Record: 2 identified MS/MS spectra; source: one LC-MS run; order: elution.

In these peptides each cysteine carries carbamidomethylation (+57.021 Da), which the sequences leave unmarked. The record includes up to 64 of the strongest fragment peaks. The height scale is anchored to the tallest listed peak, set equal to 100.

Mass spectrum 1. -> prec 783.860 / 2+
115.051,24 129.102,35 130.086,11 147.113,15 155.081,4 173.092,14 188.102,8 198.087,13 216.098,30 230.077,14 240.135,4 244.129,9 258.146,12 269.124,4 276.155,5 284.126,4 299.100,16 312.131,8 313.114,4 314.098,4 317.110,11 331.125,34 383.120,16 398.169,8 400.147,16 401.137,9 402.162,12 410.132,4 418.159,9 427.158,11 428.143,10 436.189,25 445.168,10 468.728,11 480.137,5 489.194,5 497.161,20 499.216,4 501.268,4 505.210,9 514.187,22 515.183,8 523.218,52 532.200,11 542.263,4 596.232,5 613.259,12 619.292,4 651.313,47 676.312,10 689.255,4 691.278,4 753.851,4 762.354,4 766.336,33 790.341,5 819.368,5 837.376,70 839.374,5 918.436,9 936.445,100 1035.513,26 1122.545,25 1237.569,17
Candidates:
1. [Carbamyl]-ATNDSVVADKSCEK, 0.99
Assignments: b1 = 115.05 | y1-H2O = 129.10 | y1-NH3 = 130.09 | y1 = 147.11 | a2 = 188.10 | b2-H2O = 198.09 | b2 = 216.10 | int ND = 230.08 | int DK = 244.13 | y2-H2O = 258.15 | y2 = 276.16 | int NDS-H2O = 299.10 | b3-H2O = 312.13 | b3-NH3 = 313.11 | int NDS = 317.11 | int TND = 331.13 | int TNDS = 418.16 | b4-H2O = 427.16 | b4-NH3 = 428.14 | y3 = 436.19 | b4 = 445.17 | y8²⁺ = 468.73 | y4-H2O = 505.21 | b5-H2O = 514.19 | y4 = 523.22 | b5 = 532.20 | b6-H2O = 613.26 | y11²⁺ = 619.29 | y5 = 651.31 | y12²⁺ = 676.31 | y6 = 766.34 | y7-H2O = 819.37 | y7 = 837.38 | y8-H2O = 918.44 | y8 = 936.45 | y9 = 1035.51 | y10 = 1122.55 | y11 = 1237.57

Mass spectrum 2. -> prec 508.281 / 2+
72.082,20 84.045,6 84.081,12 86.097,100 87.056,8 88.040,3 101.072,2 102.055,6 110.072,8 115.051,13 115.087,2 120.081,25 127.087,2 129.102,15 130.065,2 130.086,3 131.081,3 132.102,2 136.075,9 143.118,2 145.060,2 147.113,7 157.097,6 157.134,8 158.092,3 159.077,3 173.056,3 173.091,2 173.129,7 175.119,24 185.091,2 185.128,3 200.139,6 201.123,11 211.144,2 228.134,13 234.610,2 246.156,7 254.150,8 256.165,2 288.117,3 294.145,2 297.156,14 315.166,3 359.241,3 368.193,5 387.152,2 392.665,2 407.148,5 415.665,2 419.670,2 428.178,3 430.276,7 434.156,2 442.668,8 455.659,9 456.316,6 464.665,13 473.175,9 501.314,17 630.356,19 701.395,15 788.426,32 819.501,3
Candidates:
1. [Carbamyl]-ALSAEAALAR, 0.99
Assignments: imm E-H2O = 84.05 | imm L/I = 86.10 | a1 = 87.06 | imm E = 102.06 | b1 = 115.05 | int SA-CO = 131.08 | int AL-CO = 157.13 | y1-NH3 = 158.09 | int SA = 159.08 | int LS-CO = 173.13 | y1 = 175.12 | int AL = 185.13 | a2 = 200.14 | int LS = 201.12 | b2 = 228.13 | y2 = 246.16 | int AAL = 256.17 | int SAE = 288.12 | b3-H2O = 297.16 | b3 = 315.17 | y3 = 359.24 | b4-H2O = 368.19 | y4 = 430.28 | y5 = 501.31 | y6 = 630.36 | y7 = 701.40 | y8 = 788.43

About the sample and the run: Organism of origin: Homo sapiens. The proteins were cleaved with trypsin. Fragmentation type: HCD.